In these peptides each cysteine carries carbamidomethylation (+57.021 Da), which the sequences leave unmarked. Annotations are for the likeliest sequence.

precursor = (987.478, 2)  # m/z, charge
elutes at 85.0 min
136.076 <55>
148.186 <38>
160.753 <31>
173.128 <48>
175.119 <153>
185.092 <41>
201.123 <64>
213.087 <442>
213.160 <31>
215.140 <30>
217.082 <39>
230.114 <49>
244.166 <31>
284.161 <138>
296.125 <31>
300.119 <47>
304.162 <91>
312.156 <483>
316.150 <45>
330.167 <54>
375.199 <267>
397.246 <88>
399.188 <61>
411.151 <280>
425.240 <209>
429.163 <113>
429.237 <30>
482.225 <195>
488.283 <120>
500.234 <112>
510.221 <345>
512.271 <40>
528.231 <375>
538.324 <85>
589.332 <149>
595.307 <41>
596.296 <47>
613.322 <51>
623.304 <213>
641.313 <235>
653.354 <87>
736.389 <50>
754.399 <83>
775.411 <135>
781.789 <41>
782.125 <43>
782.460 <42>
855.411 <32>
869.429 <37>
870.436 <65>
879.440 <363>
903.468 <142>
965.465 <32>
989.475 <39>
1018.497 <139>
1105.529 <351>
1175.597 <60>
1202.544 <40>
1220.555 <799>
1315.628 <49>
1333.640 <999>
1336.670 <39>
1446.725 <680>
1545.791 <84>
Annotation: 1333.640 [y11] | 1220.555 [y10] | 1446.725 [y12] | 312.156 [int PDV] | 213.087 [int PD] | 528.231 [b5] | 879.440 [y15++] | 1105.529 [y9] | 510.221 [b5-H2O] | 411.151 [b4-H2O] | 375.199 [y3] | 641.313 [b6] | 623.304 [b6-H2O] | 425.240 [int PDVI] | 175.119 [y1] | 589.332 [y5] | 903.468 [y7] | 1018.497 [y8] | 775.411 [y6] | 488.283 [y4] | 429.163 [b4] | 500.234 [a5] | 304.162 [y2] | 653.354 [int PDVILD] | 538.324 [int PDVIL] | 1545.791 [y13] | 754.399 [b7] | 870.436 [y15-H2O++] | 399.188 [int SPDV] | 613.322 [a6] | 736.389 [b7-H2O] | 1315.628 [y11-H2O] | 300.119 [int SPD] | 316.150 [int LDS] | 185.092 [int SP] | 1202.544 [y10-H2O] | 217.082 [b2] | 869.429 [b8] | 213.160 [int VI] | 296.125 [b3-H2O] | 215.140 [int TL] | 429.237 [int ILDS]
Sequences that fit:
1. ESPDVILDSDQWTLAER, probability 99%
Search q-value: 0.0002; From protein: NADH dehydrogenase [ubiquinone] 1 beta subcomplex subunit 9 (WBGene00115719, A0A2A6BV58); Residues: 100-116; Measured neutral mass: 1972.941 Da

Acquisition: Species in the dataset: Caenorhabditis briggsae and Pristionchus pacificus. Sample details: material: whole animals (gravid adults); genotype: wild type; treatment: IgG control (rabbit IgG); time: adult; extract: immunoprecipitation. Digestion protease: trypsin. MS instrument: Q Exactive Plus | fragmentation: HCD.